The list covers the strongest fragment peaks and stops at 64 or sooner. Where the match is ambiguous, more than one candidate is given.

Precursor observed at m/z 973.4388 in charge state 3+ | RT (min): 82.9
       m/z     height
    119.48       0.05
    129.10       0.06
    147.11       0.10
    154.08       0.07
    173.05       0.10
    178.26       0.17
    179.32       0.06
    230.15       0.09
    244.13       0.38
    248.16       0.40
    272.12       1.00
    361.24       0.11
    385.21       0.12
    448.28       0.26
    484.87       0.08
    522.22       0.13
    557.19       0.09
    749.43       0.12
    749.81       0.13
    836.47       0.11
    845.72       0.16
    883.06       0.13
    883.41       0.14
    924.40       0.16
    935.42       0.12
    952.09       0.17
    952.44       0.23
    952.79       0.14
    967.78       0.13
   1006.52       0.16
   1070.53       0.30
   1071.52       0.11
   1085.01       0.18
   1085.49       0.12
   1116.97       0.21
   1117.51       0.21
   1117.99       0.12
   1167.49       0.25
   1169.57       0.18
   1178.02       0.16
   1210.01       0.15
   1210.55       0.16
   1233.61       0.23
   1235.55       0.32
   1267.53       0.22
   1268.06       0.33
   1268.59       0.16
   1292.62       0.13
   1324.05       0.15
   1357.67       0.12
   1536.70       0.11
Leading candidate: DGVLDSVTDQDSKDSTYSM(ox)SSTLSLTK and a sodium ion in place of a proton (+21.982 Da), position not fixed by the fragments (fairly high)
Interpreted peaks:
m/z 129.10: y1-H2O+
m/z 147.11: y1+
m/z 173.05: b2+
m/z 230.15: y2-H2O+
m/z 244.13: a3+
m/z 248.16: y2+
m/z 272.12: b3+
m/z 361.24: y3+
m/z 385.21: b4+
m/z 448.28: y4+
m/z 522.22: b5+
m/z 749.43: y7+
m/z 836.47: y8+
m/z 883.06: y24+++
m/z 1070.53: y10+
m/z 1233.61: y11+
m/z 1536.70: y14+

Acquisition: Sample details: organism: Saccharomyces cerevisiae. Peptides were produced with trypsin as the protease. Fragmentation mode: HCD.